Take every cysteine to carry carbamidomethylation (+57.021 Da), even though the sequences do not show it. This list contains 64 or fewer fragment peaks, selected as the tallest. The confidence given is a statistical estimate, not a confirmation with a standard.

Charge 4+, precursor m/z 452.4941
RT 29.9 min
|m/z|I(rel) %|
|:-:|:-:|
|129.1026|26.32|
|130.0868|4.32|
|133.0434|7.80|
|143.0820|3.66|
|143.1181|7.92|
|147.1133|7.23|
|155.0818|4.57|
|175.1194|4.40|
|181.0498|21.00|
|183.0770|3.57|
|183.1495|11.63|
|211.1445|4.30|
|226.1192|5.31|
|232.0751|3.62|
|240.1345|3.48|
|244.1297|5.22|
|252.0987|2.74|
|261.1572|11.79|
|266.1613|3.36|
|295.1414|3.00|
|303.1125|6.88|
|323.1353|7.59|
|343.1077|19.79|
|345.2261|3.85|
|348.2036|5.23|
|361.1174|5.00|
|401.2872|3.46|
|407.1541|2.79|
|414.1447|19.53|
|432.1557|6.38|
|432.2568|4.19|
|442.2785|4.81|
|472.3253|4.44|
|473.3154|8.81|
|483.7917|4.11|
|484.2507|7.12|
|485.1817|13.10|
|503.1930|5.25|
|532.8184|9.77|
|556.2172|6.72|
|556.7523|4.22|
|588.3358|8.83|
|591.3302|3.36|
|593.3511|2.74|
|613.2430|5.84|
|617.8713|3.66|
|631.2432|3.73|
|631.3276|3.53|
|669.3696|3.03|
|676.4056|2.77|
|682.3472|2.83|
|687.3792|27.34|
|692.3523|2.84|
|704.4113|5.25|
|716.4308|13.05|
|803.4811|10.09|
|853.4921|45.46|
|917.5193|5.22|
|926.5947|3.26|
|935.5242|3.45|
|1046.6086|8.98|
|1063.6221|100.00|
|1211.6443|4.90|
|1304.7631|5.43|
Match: EACAAAGIPLHKDLVNK (prob. 0.99)
Modifications: only the fixed ones
Chemical formula: C78H131N23O24S
Bonds covered: 10 of 16
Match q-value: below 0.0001
Protein match: leucine--tRNA ligase (SMACR_08166, A0A8S8ZKG9)
Species: Sordaria macrospora
Observed mass: 1805.947 Da
Peak identities: y1-H2O (129.1026) | y1-NH3 (130.0868) | immonium C(cam) (133.0434) | internal AA (143.0820) | y1 (147.1133) | b2-H2O (183.0770) | internal IP-CO (183.1495) | internal IP (211.1445) | internal AC (232.0751) | y2-NH3 (244.1297) | y2 (261.1572) | internal HK (266.1613) | internal ACA (303.1125) | b3-H2O (343.1077) | internal PLH (348.2036) | b3 (361.1174) | b4-H2O (414.1447) | b4 (432.1557) | y8^2 (483.7917) | b5-H2O (485.1817) | b5 (503.1930) | b6-H2O (556.2172) | y5 (588.3358) | internal PLHKD (591.3302) | b7-H2O (613.2430) | internal PLHKDL (704.4113) | y6 (716.4308) | y7 (853.4921) | y9-NH3 (1046.6086) | y9 (1063.6221) | y12 (1304.7631)

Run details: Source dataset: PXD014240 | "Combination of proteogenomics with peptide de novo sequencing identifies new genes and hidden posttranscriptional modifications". The biological source of the sample is Sordaria macrospora. Sample details: strain: R19027 (wild type); genotype: wild type; genome: PRJNA391581; material: mycelium; time: 7 days; medium: BMM liquid medium; method: trypsin digestion, pH 8. Protein digestion was performed with trypsin.